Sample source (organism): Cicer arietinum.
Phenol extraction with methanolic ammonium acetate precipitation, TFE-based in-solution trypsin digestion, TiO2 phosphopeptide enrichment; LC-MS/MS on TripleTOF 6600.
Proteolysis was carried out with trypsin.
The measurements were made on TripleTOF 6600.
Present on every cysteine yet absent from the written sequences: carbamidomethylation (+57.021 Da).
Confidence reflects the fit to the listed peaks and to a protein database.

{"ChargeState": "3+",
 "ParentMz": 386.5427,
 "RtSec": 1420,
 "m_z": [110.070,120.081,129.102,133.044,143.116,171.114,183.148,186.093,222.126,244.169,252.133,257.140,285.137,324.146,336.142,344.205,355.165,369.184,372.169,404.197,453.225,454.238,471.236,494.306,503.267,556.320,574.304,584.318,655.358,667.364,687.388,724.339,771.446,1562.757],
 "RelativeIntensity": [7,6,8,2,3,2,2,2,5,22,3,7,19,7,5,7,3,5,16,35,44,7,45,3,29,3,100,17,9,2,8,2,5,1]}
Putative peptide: HFSVIAVCPK
Match probability: 0.99
Runners-up: n/a
PTMs: only the fixed ones
Monoisotopic mass: 1156.6063 Da
Precursor mass error: -0.0 ppm
Protein: Ketol-acid reductoisomerase (LOC101511903, A0A1S2YIZ9)
Organism: Cicer arietinum
Order taken from the database: H1-F2, P9-K10
Peak annotations: 244.169 = y2; 404.197 = y3; 503.267 = y4; 252.133 = y4++; 574.304 = y5; 687.388 = y6; 285.137 = b2; 372.169 = b3; 471.236 = b4; 584.318 = b5; 655.358 = b6; 129.102 = y1-H2O; 453.225 = b4-H2O; 257.140 = a2; 171.114 = internal AV; 110.070 = imm. H; 120.081 = imm. F; 133.044 = imm. C(cam)